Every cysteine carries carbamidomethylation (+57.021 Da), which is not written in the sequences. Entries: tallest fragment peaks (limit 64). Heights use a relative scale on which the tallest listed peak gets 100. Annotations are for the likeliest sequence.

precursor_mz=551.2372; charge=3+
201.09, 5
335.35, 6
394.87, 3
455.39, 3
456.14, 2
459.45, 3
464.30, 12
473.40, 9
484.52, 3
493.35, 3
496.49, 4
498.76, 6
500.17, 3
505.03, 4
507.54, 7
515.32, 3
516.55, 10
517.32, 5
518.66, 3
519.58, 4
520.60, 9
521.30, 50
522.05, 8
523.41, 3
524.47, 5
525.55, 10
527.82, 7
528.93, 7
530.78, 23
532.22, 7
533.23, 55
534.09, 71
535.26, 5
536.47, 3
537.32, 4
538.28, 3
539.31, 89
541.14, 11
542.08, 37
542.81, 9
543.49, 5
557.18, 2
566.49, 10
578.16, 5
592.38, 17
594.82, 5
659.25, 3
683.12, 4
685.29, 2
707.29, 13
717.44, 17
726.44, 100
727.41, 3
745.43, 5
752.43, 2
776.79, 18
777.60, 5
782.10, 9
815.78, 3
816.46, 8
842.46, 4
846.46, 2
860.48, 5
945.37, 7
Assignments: 335.35 [y2], 464.30 [y3], 473.40 [b9^2+], 521.30 [y4], 530.78 [b10^2+], 566.49 [b11^2+], 592.38 [y5], 594.82 [b12^2+], 707.29 [y6], 717.44 [y13-H2O^2+ or a7], 726.44 [y13^2+], 745.43 [b7], 776.79 [y14^2+], 816.46 [b8]
Interpretation: VTSERGDAEDAGECR
Confidence in the match: 99%
Monoisotopic mass: 1650.6904 Da
Precursor error: -0.4 ppm
Explained intensity: 38%
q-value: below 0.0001
Measured neutral mass: 1650.690 Da

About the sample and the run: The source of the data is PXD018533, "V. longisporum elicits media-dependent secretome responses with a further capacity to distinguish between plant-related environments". Species of origin: Verticillium longisporum. The study compares the secreted proteins (exoproteome) of the vascular plant pathogen Verticillium longisporum grown in different media, including non-plant media, pectin-rich simulated xylem medium and xylem sap extracted from Brassica napus. Pre-grown mycelium was shifted into each medium for four days, and supernatant proteins were analysed by gel-based label-free LC-MS/MS. Sample conditions: strain: Vl43; material: culture supernatant (exoproteome); medium: simulated xylem medium; time: 4 days in test medium after 4 days pre-culture. The protease here was trypsin. Which instrument and fragmentation? LTQ Orbitrap Velos and CID. Fragment tolerance: 0.5 m/z.